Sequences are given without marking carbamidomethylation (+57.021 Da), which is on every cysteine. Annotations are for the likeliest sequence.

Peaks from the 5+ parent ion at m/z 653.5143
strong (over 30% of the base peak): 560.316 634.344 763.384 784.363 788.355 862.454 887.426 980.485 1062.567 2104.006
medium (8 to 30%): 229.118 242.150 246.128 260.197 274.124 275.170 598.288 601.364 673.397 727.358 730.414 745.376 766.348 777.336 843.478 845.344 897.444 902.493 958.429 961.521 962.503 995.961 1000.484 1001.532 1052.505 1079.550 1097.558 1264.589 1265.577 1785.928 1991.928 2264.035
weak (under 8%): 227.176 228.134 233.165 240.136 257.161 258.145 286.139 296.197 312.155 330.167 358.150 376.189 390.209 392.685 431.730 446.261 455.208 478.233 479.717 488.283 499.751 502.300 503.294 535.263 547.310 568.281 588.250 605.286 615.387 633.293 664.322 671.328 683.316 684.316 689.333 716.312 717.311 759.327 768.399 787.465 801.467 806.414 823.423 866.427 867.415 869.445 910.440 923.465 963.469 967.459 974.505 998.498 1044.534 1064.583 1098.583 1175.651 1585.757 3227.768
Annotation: 275.170 (y2), 605.286 (y5), 777.336 (y7), 1052.505 (y9), 1264.589 (y11), 689.333 (y12 2+), 1585.757 (y14), 910.440 (y16 2+), 967.459 (y17 2+), 995.961 (y18 2+), 664.322 (y18 3+), 2104.006 (y19), 2264.035 (y20), 717.311 (b7), 788.355 (b8), 887.426 (b9), 1000.484 (b19 2+), 257.161 (y2-H2O), 258.145 (y2-NH3), 759.327 (y7-H2O), 286.139 (internal-DAV)
Possible peptides: {"KPGDGFDAVICLGNSFAHLPDFKGDQSDQK": 0.99}
Formula: C143H215N39O47S
Calculated mass: 3262.5353 Da
Mass error: -0.1 ppm
Share of listed intensity explained: 26%
Bonds covered: 15 of 29
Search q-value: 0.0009
Protein's organism: Danio rerio
Order not fixed by the main ion series: K1-D7, S15-F16, A17-H18, P20-D21, F22-K23, G24-D25, Q26-D28, Q29-K30

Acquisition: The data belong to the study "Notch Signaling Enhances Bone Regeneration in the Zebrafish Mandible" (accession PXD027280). The origin of the sample is Danio rerio. The study asks how Notch signaling affects bone regeneration after mandibular injury in zebrafish, using pharmacological Notch inhibition and conditional transgenic Notch stimulation. Proteomics of the regenerating mandible tissue was used to examine how Notch shapes the metabolic landscape of the callus. Homogenized mandible tissue protein (200 µg) digested by FASP with LysC and trypsin, C18 desalted; nanoUPLC 180 min reversed-phase gradient on Q Exactive HF, positive ESI, Top15 data-dependent HCD. Experimental condition: material: regenerating mandible tissue. The digestion used trypsin. Mass spectrometer used: Q Exactive HF. These are deconvoluted peaks, so an ion of higher charge, the precursor included, can appear at its 1+ m/z.